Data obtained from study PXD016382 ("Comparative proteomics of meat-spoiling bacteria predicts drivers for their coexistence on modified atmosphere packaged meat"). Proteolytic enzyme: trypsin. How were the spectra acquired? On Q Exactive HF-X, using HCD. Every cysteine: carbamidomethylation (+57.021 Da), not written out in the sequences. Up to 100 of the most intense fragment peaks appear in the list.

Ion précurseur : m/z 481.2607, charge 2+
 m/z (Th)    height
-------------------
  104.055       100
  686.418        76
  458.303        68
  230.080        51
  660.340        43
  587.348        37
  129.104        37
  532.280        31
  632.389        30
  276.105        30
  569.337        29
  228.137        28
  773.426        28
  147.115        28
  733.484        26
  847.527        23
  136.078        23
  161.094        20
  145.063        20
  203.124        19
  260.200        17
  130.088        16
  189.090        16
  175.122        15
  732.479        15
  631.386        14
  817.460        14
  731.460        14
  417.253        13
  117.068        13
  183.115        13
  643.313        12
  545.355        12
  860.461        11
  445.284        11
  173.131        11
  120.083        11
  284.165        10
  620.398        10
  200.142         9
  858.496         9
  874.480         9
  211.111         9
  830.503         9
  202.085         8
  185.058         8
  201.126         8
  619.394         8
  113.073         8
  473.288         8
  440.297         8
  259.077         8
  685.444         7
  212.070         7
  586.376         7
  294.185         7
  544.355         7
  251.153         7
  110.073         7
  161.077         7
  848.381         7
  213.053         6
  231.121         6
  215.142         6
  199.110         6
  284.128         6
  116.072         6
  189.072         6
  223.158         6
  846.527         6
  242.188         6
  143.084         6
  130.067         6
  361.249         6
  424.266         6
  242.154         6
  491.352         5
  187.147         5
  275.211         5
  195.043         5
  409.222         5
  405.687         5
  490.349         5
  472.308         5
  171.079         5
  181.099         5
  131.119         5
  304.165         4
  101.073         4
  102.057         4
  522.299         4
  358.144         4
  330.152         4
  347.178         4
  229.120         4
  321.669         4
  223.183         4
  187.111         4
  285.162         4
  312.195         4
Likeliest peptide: TSLQDIER (confidence 90%)
PTMs: none; Elemental formula: C39H68N12O16; Theoretical neutral mass: 960.4876 Da; Explained intensity: 16%; Bonds covered: 7 of 7; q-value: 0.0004; Protein match: Ribosome-recycling factor (frr, A0AAW9K1A7); Position in protein: 73-80
Peak annotations: 175.122 y_1; 304.165 y_2; 417.253 y_3; 532.280 y_4; 660.340 y_5; 773.426 y_6; 860.461 y_7; 189.090 b_2; 643.313 y_5-NH3; 321.669 y_5-H2O++; 171.079 b_2-H2O; 284.165 b_3-H2O; 161.094 a_2; 101.073 immonium Q; 102.057 immonium E